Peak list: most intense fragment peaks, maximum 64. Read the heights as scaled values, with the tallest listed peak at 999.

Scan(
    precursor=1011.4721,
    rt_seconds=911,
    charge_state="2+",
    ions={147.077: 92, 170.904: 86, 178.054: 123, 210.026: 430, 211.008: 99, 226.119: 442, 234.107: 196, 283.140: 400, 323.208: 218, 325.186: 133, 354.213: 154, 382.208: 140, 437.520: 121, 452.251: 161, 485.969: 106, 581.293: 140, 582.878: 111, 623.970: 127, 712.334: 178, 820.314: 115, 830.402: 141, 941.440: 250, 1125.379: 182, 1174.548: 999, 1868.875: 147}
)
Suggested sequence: GPQVYTMAPPKEEMTQSQ - good
Theoretical neutral mass: 2020.9234 Da | Intensity explained: 53% | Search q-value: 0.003 | Cleavage: one end was not made by the enzyme | Residues the ladder does not order: G1-Q3, Y5-A8, P9-Q16
Assigned peaks: 1174.548: y10, 283.140: b3, 323.208: PPK internal, 234.107: y2, 712.334: PPKEEM internal, 452.251: PPKE internal, 354.213: a4, 581.293: PPKEE internal, 382.208: b4, 325.186: PQV internal, 147.077: y1

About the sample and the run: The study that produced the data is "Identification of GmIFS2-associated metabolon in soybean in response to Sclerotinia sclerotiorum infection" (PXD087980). The origin of the sample is Glycine max. Experimental condition: strain: Williams 82; material: stem; genotype: GmIFS2-YFP transgenic; treatment: Sclerotinia sclerotiorum infection; extract: anti-GFP co-immunoprecipitation. The peptides come from proteins digested with trypsin. Mass spectrometer: Q Exactive.